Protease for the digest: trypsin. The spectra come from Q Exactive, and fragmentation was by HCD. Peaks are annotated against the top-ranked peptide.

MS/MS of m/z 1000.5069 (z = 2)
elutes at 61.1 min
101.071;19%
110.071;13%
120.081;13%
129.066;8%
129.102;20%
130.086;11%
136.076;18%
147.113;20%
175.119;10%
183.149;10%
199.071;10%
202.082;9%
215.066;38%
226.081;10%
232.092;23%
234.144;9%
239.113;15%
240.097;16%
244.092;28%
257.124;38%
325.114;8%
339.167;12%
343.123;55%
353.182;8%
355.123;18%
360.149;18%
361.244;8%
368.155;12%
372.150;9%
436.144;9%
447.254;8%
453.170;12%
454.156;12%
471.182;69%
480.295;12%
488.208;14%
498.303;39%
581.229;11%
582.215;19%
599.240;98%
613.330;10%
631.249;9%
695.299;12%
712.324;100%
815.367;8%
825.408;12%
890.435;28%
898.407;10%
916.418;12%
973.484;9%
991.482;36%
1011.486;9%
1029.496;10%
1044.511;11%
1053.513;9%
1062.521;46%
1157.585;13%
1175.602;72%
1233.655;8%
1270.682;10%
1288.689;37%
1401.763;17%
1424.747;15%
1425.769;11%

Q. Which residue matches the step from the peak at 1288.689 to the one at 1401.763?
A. The step is 113.074; leucine or isoleucine (L/I) has residue mass 113.084 and matches it.

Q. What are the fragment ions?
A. y1 +K (147.113) | y3 +TI (361.244) | y4 +H (498.303) | y5 +D (613.330) | y8 +GGY (890.435) | y9 +T (991.482) | y10 +A (1062.521) | y11 +L (1175.602) | y12 +I (1288.689) | y13 +L (1401.763) | b2 +(ac)-GD (215.066) | b3 +Q (343.123) | b4 +Q (471.182) | b5 +Q (599.240) | b6 +L (712.324) | b7 +I (825.408) | y1-H2O (129.102) | y1-NH3 (130.086) | y4-H2O (480.295) | y10-H2O (1044.511) | y11-H2O (1157.585) | y12-H2O (1270.682) | b3-H2O (325.114) | b4-H2O (453.170) | b4-NH3 (454.156) | b5-H2O (581.229) | b5-NH3 (582.215) | b6-NH3 (695.299) | int(HT) (239.113) | int(DQ) (244.092) | int(QQ) (257.124) | int(DQQ) (372.150) | imm Q (101.071) | imm H (110.071) | imm Y (136.076)

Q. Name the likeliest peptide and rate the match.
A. (ac)-GDQQQLILATGGYDHTIK [0.99]

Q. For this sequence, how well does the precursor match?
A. That is an error of -0.9 ppm, since the calculated m/z is 1000.5078.